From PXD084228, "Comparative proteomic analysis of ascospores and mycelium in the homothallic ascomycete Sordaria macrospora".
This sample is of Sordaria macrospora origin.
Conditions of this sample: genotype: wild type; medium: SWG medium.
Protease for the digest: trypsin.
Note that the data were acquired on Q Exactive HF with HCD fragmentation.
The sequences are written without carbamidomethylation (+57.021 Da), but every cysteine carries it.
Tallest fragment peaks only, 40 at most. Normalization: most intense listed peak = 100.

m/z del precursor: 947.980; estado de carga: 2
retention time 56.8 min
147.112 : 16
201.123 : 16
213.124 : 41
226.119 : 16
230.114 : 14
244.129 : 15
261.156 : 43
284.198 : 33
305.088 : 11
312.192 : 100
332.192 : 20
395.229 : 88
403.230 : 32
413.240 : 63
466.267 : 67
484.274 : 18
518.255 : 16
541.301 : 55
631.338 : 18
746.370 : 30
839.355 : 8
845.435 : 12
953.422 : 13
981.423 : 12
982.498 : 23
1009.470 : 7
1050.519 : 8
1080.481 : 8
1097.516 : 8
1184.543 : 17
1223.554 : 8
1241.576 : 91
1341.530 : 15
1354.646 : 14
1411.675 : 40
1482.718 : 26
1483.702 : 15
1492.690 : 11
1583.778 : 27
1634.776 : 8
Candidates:
#1 (+27.99)-LAVTAGIGSDHVDLDAANK	0.90
Modified residues: formylation on the N-terminus | Molecular formula: C80H131N23O30 | Calculated mass: 1893.9432 Da | Share of listed intensity explained: 90% | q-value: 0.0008 | From protein: Formate dehydrogenase (SMACR_02657, A0A8S9A2M9) | Taxon: Sordaria macrospora | Observed mass: 1893.945 Da | Order not shown by the fragments: L1-A2
Peak assignments: 312.19 (b3) | 1241.58 (y12) | 395.23 (b4-H2O) | 466.27 (b5-H2O) | 413.24 (b4) | 541.30 (b6) | 261.16 (y2) | 213.12 (b2) | 1411.68 (y14) | 284.20 (a3) | 403.23 (y4) | 746.37 (y7) | 1583.78 (y16) | 1482.72 (y15) | 982.50 (y9) | 332.19 (y3) | 631.34 (y6) | 484.27 (b5) | 1184.54 (y11) | 518.26 (y5) | 201.12 (int VT) | 147.11 (y1) | 244.13 (y2-NH3) | 1354.65 (y13) | 230.11 (int TAG) | 845.44 (y8) | 1050.52 (b11) | 1097.52 (y10) | 1634.78 (b17) | 1080.48 (y10-NH3) | 1223.55 (y12-H2O)